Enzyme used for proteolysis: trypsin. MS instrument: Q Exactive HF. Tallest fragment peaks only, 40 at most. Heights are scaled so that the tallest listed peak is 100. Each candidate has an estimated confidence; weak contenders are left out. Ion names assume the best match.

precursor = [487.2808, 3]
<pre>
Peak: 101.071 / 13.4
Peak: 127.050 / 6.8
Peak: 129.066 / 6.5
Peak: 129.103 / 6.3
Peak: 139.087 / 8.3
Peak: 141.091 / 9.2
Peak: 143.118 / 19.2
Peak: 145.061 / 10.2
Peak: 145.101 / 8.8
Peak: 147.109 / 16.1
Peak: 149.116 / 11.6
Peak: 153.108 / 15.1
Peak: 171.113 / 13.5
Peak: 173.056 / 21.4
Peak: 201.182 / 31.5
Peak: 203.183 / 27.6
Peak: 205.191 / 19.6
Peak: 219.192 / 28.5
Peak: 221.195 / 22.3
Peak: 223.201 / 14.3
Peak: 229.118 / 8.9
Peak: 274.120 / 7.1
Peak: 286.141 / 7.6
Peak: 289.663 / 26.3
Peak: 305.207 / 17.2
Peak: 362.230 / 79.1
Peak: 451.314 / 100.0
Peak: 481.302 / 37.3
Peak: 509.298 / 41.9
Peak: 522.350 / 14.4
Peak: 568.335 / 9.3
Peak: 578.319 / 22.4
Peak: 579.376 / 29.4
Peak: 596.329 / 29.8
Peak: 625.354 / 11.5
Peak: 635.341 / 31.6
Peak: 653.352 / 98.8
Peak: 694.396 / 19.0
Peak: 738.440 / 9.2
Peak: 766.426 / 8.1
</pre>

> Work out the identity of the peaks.
451.314  y1
522.350  y2
579.376  y3
694.396  y4
362.230  b1
509.298  b2
596.329  b3
653.352  b4
766.426  b5
578.319  b3-H2O
635.341  b4-H2O
481.302  a2
568.335  a3
625.354  a4
738.440  a5
101.071  int. GA-CO
127.050  int. SG-H2O
129.066  int. GA
143.118  int. GL-CO
145.061  int. SG
171.113  int. GL
173.056  int. DG
229.118  int. LD
305.207  cleaved tag

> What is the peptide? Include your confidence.
[iTRAQ8plex]-GFSGLDGAK[iTRAQ8plex]
ID confidence: 99%

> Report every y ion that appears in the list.
y1, y2, y3 and y4.

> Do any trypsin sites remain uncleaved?
The peptide contains none.